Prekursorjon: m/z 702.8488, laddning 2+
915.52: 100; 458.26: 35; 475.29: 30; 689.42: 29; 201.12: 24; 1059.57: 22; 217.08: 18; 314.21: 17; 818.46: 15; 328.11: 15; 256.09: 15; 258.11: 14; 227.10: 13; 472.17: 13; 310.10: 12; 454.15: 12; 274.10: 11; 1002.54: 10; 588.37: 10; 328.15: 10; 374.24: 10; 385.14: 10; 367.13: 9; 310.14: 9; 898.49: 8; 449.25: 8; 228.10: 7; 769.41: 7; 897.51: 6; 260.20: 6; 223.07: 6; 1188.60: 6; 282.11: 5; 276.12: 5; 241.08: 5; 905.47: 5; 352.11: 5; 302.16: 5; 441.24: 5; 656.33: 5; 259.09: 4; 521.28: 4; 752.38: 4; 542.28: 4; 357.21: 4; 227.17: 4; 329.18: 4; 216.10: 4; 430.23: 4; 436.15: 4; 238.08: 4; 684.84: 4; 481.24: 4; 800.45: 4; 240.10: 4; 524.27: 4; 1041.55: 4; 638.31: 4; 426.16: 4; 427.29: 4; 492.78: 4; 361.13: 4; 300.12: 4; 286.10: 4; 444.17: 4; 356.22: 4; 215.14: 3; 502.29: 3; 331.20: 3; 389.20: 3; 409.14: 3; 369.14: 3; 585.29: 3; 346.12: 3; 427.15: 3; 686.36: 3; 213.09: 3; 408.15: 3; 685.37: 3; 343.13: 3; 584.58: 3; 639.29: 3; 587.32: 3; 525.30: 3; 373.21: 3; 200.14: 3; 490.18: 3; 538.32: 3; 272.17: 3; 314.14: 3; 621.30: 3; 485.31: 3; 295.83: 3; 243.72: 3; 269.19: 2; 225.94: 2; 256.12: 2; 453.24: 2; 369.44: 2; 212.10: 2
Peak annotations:
260.20 y2
374.24 y3
475.29 y4
588.37 y5
689.42 y6
818.46 y7
915.52 y8
458.26 y8²⁺
1002.54 y9
1059.57 y10
1188.60 y11
217.08 b2
346.12 b3
490.18 b5
357.21 y3-NH3
800.45 y7-H2O
897.51 y8-H2O
898.49 y8-NH3
449.25 y8-H2O²⁺
492.78 y9-H2O²⁺
1041.55 y10-H2O
521.28 y10-H2O²⁺
328.11 b3-H2O
385.14 b4-H2O
472.17 b5-H2O
215.14 TL internal
216.10 TN internal
310.14 PET-H2O internal
328.15 PET internal
329.18 LTN internal
430.23 TLTN internal
542.28 PETLT internal
Matches:
1) ESEGSPETLTNLK (0.99)
Calculated mass: 1403.6780 Da
Precursor error: +3.6 ppm
Cleavages seen: 10 of 12
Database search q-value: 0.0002
Source protein: Very-long-chain (3R)-3-hydroxyacyl-CoA dehydratase (Hacd3, A6J5D7)
Organism: Rattus norvegicus
Order not fixed by the main ion series: E1-S2, L12-K13

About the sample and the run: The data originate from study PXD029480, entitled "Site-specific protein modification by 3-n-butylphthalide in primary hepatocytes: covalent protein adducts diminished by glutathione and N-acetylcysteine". Sample from Rattus norvegicus. Digestion: trypsin. Tandem mass spectra were obtained on Q Exactive HF-X.